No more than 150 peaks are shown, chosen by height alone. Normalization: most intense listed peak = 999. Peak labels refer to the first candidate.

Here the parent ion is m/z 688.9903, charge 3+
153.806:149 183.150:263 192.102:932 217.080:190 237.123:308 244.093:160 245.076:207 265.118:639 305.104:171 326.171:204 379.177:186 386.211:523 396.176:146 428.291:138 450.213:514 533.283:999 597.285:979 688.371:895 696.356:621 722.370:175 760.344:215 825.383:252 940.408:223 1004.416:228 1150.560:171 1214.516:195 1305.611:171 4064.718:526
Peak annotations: y3 +M[Oxidation]GR (379.177); y4 +A (450.213); y5 +F (597.285); y6 +Y (760.344); y8 +DE (1004.416); b2 +YT (265.118); b6 (722.370); b11 (1305.611); y5-CH4SO (533.283); y10-CH4SO (1150.560); a2 (237.123); internal-PLD (326.171)
Peptide matches: {"YTDTKLEPLDEYFAM[Oxidation]GR": "probable"}
PTMs: oxidation on M15
Chemical formula: C92H137N21O31S
Bonds covered: 7 of 16
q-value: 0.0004
Species: Verticillium dahliae
Measured neutral mass: 2063.949 Da
Residues the ladder does not order: Y1-T2, D3-L6, E7-L9, D10-E11, M15-R17

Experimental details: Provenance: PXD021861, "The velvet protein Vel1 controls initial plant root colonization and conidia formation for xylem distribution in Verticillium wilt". The sample was sourced from Verticillium dahliae JR2. Recorded for this sample: strain: JR2; material: mycelium; medium: potato dextrose medium; time: 72 h growth; extract: GFP-Trap affinity pull-down. Proteins were cut into peptides with trypsin. The peptides were measured on Q Exactive HF. The peak lists were processed by MaxQuant, which moves fragments of known charge to their 1+ m/z.